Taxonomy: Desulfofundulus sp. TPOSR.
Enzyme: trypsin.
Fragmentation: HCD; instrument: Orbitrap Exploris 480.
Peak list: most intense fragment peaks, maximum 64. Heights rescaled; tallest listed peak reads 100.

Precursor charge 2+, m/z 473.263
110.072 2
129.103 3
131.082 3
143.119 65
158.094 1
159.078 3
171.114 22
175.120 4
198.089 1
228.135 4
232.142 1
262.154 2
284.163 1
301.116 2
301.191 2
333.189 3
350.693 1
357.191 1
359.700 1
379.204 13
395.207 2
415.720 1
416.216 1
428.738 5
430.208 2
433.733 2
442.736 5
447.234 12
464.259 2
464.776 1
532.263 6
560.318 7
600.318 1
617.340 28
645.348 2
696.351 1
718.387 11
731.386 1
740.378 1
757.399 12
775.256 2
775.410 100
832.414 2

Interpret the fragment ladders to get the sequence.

With a charge of 2+, the precursor at m/z 473.263 amounts to 944.511 Da as a neutral molecule.

From a start of water plus a proton (19.018), the y ions read from the C-terminal end:
y1 175.120: +156.102 = R
y2 262.154: +87.034 = S
y3 333.189: +71.035 = A
y4 447.234: +114.045 = N
y5 560.318: +113.084 = L/I
y6 617.340: +57.022 = G
y7 718.387: +101.047 = T
y8 775.410: +57.023 = G
The whole peptide (MH+) lies 170.11 above the last y ion, matching possibly A + V, or G + L/I

b series, reading in from the N-terminus, initial value a proton (1.007):
b2 171.114: +170.107 = possibly A + V, or G + L/I
b3 228.135: +57.021 = G

Result: [170.107 Da]GTGLNASR, incomplete where a mass is shown. Read L as L or I.

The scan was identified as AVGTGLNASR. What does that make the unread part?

- AV: calculated 170.106, observed 170.107
The whole peptide comes to 944.504 Da, against 944.511 measured.

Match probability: 0.99
Fragment annotation:
175.120 → y1 +R
262.154 → y2 +S
333.189 → y3 +A
447.234 → y4 +N
560.318 → y5 +L
617.340 → y6 +G
718.387 → y7 +T
359.700 → y7(2+)
775.410 → y8 +G
171.114 → b2 +AV
228.135 → b3 +G
158.094 → y1-17
430.208 → y4-17
600.318 → y6-17
350.693 → y7-18(2+)
757.399 → y8-18
379.204 → y8-18(2+)
428.738 → y9-18(2+)
143.119 → a2
464.259 → precursor-18(2+)
131.082 → internal GT-28
159.078 → internal GT